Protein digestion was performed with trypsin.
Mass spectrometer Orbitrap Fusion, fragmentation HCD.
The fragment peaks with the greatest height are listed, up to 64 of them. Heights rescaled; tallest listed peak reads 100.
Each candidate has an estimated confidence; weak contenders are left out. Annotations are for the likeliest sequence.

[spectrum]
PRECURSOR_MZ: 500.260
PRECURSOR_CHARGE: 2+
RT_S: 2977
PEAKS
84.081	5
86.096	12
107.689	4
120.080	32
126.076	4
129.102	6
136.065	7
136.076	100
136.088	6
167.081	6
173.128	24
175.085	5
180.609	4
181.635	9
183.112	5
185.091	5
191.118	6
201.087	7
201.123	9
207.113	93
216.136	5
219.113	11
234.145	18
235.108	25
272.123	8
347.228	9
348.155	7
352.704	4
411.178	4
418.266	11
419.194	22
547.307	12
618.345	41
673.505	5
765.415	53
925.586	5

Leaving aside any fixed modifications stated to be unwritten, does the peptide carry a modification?
No reportable modification.

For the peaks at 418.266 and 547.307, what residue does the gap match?
The gap equals 129.041 and corresponds to glutamate (E), which has a residue mass of 129.043.

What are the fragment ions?
234.145 y2, 347.228 y3, 418.266 y4, 547.307 y5, 618.345 y6, 765.415 y7, 235.108 b2, 129.102 y1-18, 216.136 y2-18, 201.123 y4-17^2, 207.113 a2, 191.118 int FA-28, 201.087 int AE, 219.113 int FA, 272.123 int AEA, 348.155 int FAE, 419.194 int FAEA, 84.081 imm(K-17), 86.096 imm(L/I), 120.080 imm(F), 136.076 imm(Y)

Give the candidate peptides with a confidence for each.
AYFAEAISK
Posterior probability: 99%
Other possibilities: -

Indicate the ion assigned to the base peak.
m/z 136.076 is assigned as imm(Y), that is, the immonium ion of tyrosine.